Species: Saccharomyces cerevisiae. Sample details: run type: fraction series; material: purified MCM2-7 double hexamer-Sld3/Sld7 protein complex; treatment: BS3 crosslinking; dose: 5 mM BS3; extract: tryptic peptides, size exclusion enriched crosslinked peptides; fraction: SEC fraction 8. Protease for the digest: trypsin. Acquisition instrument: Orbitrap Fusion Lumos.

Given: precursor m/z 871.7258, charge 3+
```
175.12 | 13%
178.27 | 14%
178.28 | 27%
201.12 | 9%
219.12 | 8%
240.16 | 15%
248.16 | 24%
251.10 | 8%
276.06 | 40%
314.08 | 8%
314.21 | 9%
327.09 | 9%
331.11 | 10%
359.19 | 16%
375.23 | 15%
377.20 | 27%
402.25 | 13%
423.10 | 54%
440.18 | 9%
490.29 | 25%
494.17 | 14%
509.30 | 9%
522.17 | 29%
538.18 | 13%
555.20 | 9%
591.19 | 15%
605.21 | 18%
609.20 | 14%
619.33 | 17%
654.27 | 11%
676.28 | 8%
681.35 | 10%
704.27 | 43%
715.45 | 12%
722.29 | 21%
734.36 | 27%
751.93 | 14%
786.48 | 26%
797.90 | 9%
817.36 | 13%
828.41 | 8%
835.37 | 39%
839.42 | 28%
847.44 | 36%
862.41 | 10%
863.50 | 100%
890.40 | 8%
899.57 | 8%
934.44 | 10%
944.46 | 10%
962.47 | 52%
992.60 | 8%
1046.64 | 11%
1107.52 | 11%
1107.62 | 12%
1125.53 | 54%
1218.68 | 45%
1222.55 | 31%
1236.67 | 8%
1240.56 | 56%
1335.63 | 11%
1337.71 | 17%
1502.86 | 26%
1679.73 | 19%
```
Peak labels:
- y2, 248.16
- y3, 377.20
- y4, 490.29
- y5, 619.33
- y6, 734.36
- y7, 847.44
- y8, 962.47
- y9, 1125.53
- y10, 1240.56
- y14, 1679.73
- b2, 276.06
- b3, 423.10
- b4, 522.17
- b5, 609.20
- b6, 722.29
- b7, 835.37
- b8, 934.44
- y3-H2O, 359.19
- y8-H2O, 944.46
- y9-H2O, 1107.52
- y10-H2O, 1222.55
- y11-H2O, 1335.63
- b5-H2O, 591.19
- b6-H2O, 704.27
- b7-H2O, 817.36
- a4, 494.17
- SL internal, 201.12
- SLI internal, 314.21
- DN(-nh3)N internal, 327.09
- DN(-nh3)NL internal, 440.18
What it could be:
#1 DC(cam)M(ox)VSLIVDN(-nh3)NLDYDLDEIETK (doubtful)
#2 DC(cam)M(ox)VSLIVDNN(-nh3)LDYDLDEIETK (doubtful)
Positional isomers that this scan does not fully resolve.
Precursor neutral mass: 2612.156 Da